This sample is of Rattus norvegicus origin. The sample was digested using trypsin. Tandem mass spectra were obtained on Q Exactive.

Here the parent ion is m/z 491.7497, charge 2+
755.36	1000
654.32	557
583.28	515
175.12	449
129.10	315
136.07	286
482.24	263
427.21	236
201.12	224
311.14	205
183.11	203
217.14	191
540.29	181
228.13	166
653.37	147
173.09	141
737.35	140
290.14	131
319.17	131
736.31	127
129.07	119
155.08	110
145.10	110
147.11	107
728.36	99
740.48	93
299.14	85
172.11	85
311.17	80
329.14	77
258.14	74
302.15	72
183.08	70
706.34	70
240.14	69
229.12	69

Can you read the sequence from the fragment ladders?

Precursor m/z 491.7497, charge 2+, neutral mass 981.485 Da.

Start at 19.018 (water plus a proton) and follow the y series from the C-terminus:
y1 175.12: +156.10 = R
y3 319.17: +144.05 = possibly G + S (order not shown)
y4 482.24: +163.07 = Y
y5 583.28: +101.04 = T
y6 654.32: +71.04 = A
y7 755.36: +101.04 = T
Spacing between the final y ion and MH+: 227.13 = possibly A + R, or L/I + N, or Q + V (order not shown)

Take a proton (1.007) as the start and read the b series from the N-terminus:
b ion 129.07: +128.06 = possibly Q, or A + G (order not shown)
b ion 228.13: +99.06 = V

Partial sequence: (128.06 Da)VTATY(144.05 Da)R.

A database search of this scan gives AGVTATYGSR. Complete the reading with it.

The gap of 128.06 is AG, calculated 128.059.
The gap of 144.05 is GS, calculated 144.053.
Total: 981.488 Da calculated, 981.485 Da from the precursor.

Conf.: 99%
What each peak is: 755.36 y7 | 654.32 y6 | 583.28 y5 | 175.12 y1 | 136.07 imm Y | 482.24 y4 | 201.12 int. VT | 183.11 int. VT-H2O | 228.13 b3 | 173.09 int. TA | 737.35 y7-H2O | 319.17 y3 | 129.07 b2 | 155.08 int. TA-H2O | 145.10 int. TA-CO | 311.17 b4-H2O | 258.14 int. GVT | 302.15 y3-NH3 | 240.14 int. GVT-H2O